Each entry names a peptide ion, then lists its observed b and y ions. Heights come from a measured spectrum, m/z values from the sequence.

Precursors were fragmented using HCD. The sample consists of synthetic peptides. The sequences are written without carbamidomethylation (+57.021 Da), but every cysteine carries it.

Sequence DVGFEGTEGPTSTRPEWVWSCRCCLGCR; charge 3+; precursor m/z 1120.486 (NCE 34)
    175.119|45% = y1+
    215.103|63% = b2+
    272.124|100% = b3+
    419.193|15% = b4+
    491.212|10% = y7++
    505.255|12% = y4+
    614.744|17% = y9++
    825.316|11% = y6+
    850.357|42% = y12++
    963.405|51% = y14++
    981.418|16% = y7+
    1186.019|10% = y18++

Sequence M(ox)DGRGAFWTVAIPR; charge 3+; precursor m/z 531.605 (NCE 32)
    175.119|8% = y1+
    263.070|1% = b2+
    272.172|20% = y2+
    278.184|3% = y5++
    302.629|2% = b6++
    376.163|4% = b7++
    385.256|20% = y3+
    421.748|1% = y7++
    456.293|100% = y4+
    469.203|7% = b8++
    476.192|1% = b4+
    519.727|6% = b9++
    533.214|1% = b5+
    555.361|57% = y5+
    604.251|10% = b6+
    637.362|1% = y11++
    656.409|46% = y6+
    665.873|3% = y12++
    751.319|30% = b7+
    842.488|5% = y7+
    937.398|9% = b8+
    1038.446|5% = b9+
    1137.515|1% = b10+
    1208.552|1% = b11+

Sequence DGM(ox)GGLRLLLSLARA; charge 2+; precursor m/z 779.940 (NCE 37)
    173.056|10% = b2+
    246.156|14% = y2+
    317.193|18% = y3+
    430.277|20% = y4+
    517.309|38% = y5+
    591.888|28% = y11++
    620.398|77% = y12++
    630.393|35% = y6+
    722.427|100% = y14++
    735.417|34% = b14++
    743.477|51% = y7+
    856.561|63% = y8+
    929.487|18% = b9+

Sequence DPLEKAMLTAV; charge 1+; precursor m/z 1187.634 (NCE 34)
    213.087|15% = b2+
    326.171|49% = b3+
    455.214|76% = b4+
    583.309|26% = b5+
    654.346|100% = b6+
    733.428|14% = y7+
    785.386|51% = b7+
    862.470|5% = y8+
    898.470|32% = b8+
    999.518|12% = b9+
    1070.555|9% = b10+
    1072.607|13% = y10+

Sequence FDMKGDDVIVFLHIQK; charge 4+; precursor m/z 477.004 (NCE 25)
    147.113|10% = y1+
    263.103|23% = b2+
    263.161|6% = y4++
    275.171|6% = y2+
    319.703|7% = y5++
    333.211|13% = y8+++
    347.647|2% = b6++
    366.234|1% = y9+++
    388.255|11% = y3+
    393.237|36% = y6++
    405.160|15% = b7++
    442.771|77% = y7++
    454.695|5% = b8++
    499.313|68% = y8++
    504.624|10% = y13+++
    511.237|2% = b9++
    522.238|1% = b4+
    525.314|31% = y4+
    548.304|71% = y14+++
    548.847|8% = y9++
    560.771|4% = b10++
    586.647|100% = y15+++
    606.361|6% = y10++
    638.398|29% = y5+
    692.385|24% = y12++
    694.286|4% = b6+
    756.433|15% = y13++
    759.376|7% = b13++
    785.467|64% = y6+
    809.313|54% = b7+
    884.535|33% = y7+
    908.382|41% = b8+
    997.619|5% = y8+
    1021.466|7% = b9+
    1120.534|1% = b10+

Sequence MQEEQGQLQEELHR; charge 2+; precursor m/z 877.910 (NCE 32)
    175.119|44% = y1+
    260.106|67% = b2+
    312.178|34% = y2+
    389.149|41% = b3+
    425.262|37% = y3+
    518.192|16% = b4+
    554.305|32% = y4+
    646.250|8% = b5+
    683.347|29% = y5+
    748.360|6% = y12++
    811.406|45% = y6+
    812.390|23% = y13++
    924.490|54% = y7+
    944.414|6% = b8+
    1052.548|22% = y8+
    1109.570|100% = y9+
    1237.628|43% = y10+
    1366.671|30% = y11+
    1495.714|42% = y12+

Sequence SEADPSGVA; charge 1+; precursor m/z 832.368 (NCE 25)
    217.082|3% = b2+
    246.145|1% = y3+
    288.119|1% = b3+
    333.177|1% = y4+
    403.146|8% = b4+
    430.230|80% = y5+
    500.199|4% = b5+
    545.257|10% = y6+
    587.231|9% = b6+
    616.294|6% = y7+
    644.252|16% = b7+
    743.321|100% = b8+

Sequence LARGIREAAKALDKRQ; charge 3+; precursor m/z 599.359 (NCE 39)
    147.076|16% = y1+
    185.128|4% = b2+
    303.178|4% = y2+
    330.195|1% = y5++
    334.222|6% = b6++
    341.230|5% = b3+
    365.714|1% = y6++
    398.743|6% = b7++
    429.761|2% = y7++
    431.272|95% = y3+
    434.262|3% = b8++
    469.780|2% = b9++
    511.335|1% = b5+
    533.828|9% = b10++
    546.299|6% = y4+
    569.346|4% = b11++
    625.888|5% = b12++
    643.370|2% = y11++
    659.383|8% = y5+
    683.402|100% = b13++
    728.423|6% = y13++
    730.421|13% = y6+
    747.449|6% = b14++
    858.516|5% = y7+
    929.553|2% = y8+
    938.553|7% = b9+
    1000.590|2% = y9+

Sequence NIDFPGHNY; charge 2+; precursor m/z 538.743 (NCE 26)
    182.081|3% = y1+
    228.134|41% = b2+
    294.132|2% = y5++
    296.124|2% = y2+
    343.161|23% = b3+
    367.666|3% = y6++
    391.185|1% = b7++
    433.183|7% = y3+
    481.722|1% = y8++
    490.204|6% = y4+
    587.257|82% = y5+
    734.326|32% = y6+
    781.363|2% = b7+
    849.353|100% = y7+
    962.437|1% = y8+

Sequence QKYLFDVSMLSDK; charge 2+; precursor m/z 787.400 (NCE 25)
    147.113|13% = y1+
    257.161|6% = b2+
    262.140|5% = y2+
    349.172|14% = y3+
    420.224|8% = b3+
    462.256|7% = y4+
    680.328|9% = y6+
    723.371|9% = y12++
    779.397|100% = y7+
    795.404|17% = b6+
    894.424|17% = y8+
    1041.492|21% = y9+
    1154.576|17% = y10+
    1317.640|34% = y11+
    1427.688|5% = b12+

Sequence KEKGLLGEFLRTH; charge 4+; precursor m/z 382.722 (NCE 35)
    156.077|57% = y1+
    176.108|2% = y4+++
    186.120|2% = b5+++
    207.116|2% = y3++
    257.124|18% = y2+
    258.145|10% = b2+
    263.658|6% = y4++
    324.847|2% = y8+++
    337.193|65% = y5++
    386.240|4% = b3+
    401.714|12% = y6++
    413.226|50% = y3+
    424.247|3% = y11+++
    428.250|7% = b8++
    430.225|100% = y7++
    443.261|5% = b4+
    486.767|26% = y8++
    526.310|78% = y4+
    556.345|9% = b5+
    571.819|7% = y10++
    673.378|92% = y5+
    802.421|16% = y6+
    855.493|1% = b8+
    859.442|54% = y7+
    972.526|6% = y8+